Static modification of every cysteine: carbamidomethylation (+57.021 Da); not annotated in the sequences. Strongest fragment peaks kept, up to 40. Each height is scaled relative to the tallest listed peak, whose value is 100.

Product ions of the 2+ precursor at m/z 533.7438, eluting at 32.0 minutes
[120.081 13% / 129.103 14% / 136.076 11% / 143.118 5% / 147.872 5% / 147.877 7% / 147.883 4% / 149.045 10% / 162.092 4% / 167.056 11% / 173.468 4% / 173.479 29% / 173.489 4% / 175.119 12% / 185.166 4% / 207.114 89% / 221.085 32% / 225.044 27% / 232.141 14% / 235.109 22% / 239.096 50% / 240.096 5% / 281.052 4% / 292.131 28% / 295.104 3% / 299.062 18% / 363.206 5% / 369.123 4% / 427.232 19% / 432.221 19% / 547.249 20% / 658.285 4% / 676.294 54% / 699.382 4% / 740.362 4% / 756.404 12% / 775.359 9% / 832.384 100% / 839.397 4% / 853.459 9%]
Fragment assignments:
- y1, 175.119
- y2, 232.141
- y4, 432.221
- y5, 547.249
- y6, 676.294
- y7, 775.359
- y8, 832.384
- b2, 235.109
- b3, 292.131
- y6-H2O, 658.285
- a2, 207.114
- immonium F, 120.081
Top hit: SFGVEDAEGR
Reliability: 0.99
PTMs: none
Chemical formula: C44H67N13O18
Theoretical neutral mass: 1065.4727 Da
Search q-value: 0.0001
Precursor neutral mass: 1065.473 Da

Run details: Source species: Nitratidesulfovibrio vulgaris str. Hildenborough. Experimental condition: strain: Hildenborough DSM 644; material: whole cell pellet; treatment: no sulfamethoxazole; dose: 0 µM; medium: hydrogen, acetate, sulfate; time: day 31, late stationary phase; extract: tryptic digest of crude extract. Proteins were proteolysed with trypsin. Run on Orbitrap Fusion, fragmented with HCD.